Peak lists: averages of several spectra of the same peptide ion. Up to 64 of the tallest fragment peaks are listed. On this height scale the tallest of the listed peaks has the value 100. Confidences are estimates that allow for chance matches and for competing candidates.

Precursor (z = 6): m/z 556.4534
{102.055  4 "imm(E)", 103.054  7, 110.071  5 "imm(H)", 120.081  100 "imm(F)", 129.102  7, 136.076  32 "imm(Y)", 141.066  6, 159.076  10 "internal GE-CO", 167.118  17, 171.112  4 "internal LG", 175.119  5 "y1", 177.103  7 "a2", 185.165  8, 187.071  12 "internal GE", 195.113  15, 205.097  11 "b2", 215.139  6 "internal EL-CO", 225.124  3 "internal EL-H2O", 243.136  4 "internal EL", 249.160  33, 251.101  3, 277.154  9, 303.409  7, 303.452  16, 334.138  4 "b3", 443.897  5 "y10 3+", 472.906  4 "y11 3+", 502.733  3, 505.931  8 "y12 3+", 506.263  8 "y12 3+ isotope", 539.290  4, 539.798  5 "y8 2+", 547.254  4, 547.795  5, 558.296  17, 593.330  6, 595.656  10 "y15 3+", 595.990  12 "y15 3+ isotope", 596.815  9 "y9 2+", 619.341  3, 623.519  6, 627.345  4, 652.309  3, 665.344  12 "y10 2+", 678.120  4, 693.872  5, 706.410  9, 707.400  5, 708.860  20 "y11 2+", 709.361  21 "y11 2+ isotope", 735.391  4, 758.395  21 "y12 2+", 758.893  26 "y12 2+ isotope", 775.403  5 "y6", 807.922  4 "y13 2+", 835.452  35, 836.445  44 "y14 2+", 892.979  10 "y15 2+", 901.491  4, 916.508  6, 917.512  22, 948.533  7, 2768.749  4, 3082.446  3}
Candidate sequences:
1) FGELDYAHM(+15.99)KELVLGVVSHNFRPEFINR (90%)
PTMs: oxidation on M9 | Elemental formula: C152H229N41O42S | Protein match: Chaperone protein ClpB (clpB, P63284) | Protein's organism: Escherichia coli | Order taken from the database: F1-G2, L4-V13, F21-R22, P23-N27

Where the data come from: The sample analysed here came from Escherichia coli. Fragmentation method: HCD.